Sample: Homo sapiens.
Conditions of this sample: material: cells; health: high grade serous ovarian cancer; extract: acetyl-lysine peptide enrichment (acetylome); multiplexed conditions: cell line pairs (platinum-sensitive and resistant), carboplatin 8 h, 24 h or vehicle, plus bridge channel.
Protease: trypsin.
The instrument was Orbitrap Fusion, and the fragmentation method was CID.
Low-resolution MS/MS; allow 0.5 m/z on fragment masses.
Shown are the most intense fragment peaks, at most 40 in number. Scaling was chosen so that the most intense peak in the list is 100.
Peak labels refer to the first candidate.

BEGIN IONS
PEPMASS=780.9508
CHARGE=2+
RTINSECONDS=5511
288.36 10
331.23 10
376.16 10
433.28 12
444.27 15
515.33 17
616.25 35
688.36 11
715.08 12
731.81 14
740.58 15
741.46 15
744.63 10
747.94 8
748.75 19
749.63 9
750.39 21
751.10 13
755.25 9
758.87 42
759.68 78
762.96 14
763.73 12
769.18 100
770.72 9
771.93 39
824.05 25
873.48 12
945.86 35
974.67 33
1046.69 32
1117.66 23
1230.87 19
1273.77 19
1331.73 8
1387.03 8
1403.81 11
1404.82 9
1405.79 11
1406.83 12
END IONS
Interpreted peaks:
mz,ion
288.36,y(2) +LR
688.36,y(5) +TK(ac)E
759.68,y(6) +A
945.86,y(7) +W
1046.69,y(8) +T
1117.66,y(9) +A
1230.87,y(10) +L
331.23,b(1) +(tmt)-T
444.27,b(2) +L
515.33,b(3) +A
873.48,b(6) +TWA
974.67,b(7) +T
1273.77,b(9) +K(ac)E
1387.03,b(10) +L
616.25,y(10) 2+ or b(4)
771.93,prec-H2O 2+
Hits:
1) (tmt)-TLATWATK(ac)ELR 0.99
PTMs: a TMT 6/10/11-plex tag on the N-terminus and acetylation on K8 | Calculated mass: 1559.8874 Da | Mass error: -0.2 ppm | Bonds covered: 9 of 10 | From protein: Importin subunit beta-1 (KPNB1, Q14974) | Measured neutral mass: 1559.887 Da | Order not fixed by the main ion series: K8-E9